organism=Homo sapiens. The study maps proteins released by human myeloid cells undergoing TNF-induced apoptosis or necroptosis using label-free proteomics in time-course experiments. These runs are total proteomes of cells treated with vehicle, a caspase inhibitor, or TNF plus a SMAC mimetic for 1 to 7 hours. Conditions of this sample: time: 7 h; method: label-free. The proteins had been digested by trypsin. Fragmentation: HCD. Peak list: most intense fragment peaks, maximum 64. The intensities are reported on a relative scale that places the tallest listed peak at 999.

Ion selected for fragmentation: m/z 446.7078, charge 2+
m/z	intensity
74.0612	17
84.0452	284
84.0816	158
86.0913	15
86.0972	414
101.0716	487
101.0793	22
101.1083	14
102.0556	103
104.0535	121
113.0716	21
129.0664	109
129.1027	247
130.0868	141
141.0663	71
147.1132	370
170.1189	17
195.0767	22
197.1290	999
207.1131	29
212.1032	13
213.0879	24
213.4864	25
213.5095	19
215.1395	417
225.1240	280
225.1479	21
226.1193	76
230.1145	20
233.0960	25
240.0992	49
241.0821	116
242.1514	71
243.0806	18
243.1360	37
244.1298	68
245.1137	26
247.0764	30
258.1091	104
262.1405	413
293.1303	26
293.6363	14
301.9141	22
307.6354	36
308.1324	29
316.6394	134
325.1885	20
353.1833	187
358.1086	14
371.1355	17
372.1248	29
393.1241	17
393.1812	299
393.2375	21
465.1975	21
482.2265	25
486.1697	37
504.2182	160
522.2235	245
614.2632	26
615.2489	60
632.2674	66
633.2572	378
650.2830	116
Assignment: ELQEMDK - 0.99
Monoisotopic mass: 891.4008 Da
Intensity explained: 73%
Cleavages seen: 5 of 6
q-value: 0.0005
Source protein: Rho GDP-dissociation inhibitor 2 (ARHGDIB, P52566)
Position in protein: 34-40
Observed mass: 891.401 Da
Order not shown by the fragments: E1-L2
Fragment ions:
imm E-H2O	84.0452
imm K-NH3	84.0816
imm L/I	86.0972
imm Q	101.0716
imm K	101.1083
a1	102.0556
imm M	104.0535
y1-H2O	129.1027
y1-NH3	130.0868
y1	147.1132
a2	215.1395
b2-H2O	225.1240
internal QE-CO	230.1145
internal QE-H2O	240.0992
internal LQ	242.1514
b2	243.1360
y2-H2O	244.1298
y2-NH3	245.1137
internal MD	247.0764
internal QE	258.1091
y2	262.1405
y5-H2O²⁺	316.6394
b3-H2O	353.1833
y3	393.1812
b4-H2O	482.2265
y4-H2O	504.2182
y4	522.2235
y5-H2O	632.2674
y5-NH3	633.2572
y5	650.2830